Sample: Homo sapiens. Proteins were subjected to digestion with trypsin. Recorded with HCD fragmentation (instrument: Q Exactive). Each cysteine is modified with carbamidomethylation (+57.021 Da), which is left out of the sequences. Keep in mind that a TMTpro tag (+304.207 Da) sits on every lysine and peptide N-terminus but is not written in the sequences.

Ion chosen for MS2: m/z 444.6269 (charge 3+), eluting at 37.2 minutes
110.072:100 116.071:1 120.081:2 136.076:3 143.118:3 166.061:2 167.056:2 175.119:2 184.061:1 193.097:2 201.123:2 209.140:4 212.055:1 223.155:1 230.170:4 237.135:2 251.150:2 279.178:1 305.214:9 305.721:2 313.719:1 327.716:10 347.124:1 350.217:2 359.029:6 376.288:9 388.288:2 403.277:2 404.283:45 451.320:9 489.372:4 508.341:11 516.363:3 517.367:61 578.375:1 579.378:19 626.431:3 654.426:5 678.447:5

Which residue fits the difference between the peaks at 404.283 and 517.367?
The difference is 113.084, which corresponds to leucine or isoleucine (L/I), residue mass 113.084.

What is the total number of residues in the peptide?
7 residues in total.

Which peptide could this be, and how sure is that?
VIHVAGK, 98%

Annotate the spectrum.
451.320	y1 +K
508.341	y2 +G
579.378	y3 +A
678.447	y4 +V
404.283	b1 +V
517.367	b2 +I
654.426	b3 +H
327.716	b3^2+
376.288	a1
489.372	a2
626.431	a3
209.140	internal HV-28
223.155	internal IH-28
237.135	internal HV
251.150	internal IH
350.217	internal IHV
110.072	imm. H
305.214	intact tag

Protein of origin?
Ataxin-10 (ATXN10, Q9UBB4), residues 339 to 345.

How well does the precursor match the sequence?
The error is +0.5 ppm relative to the theoretical m/z of 444.6267.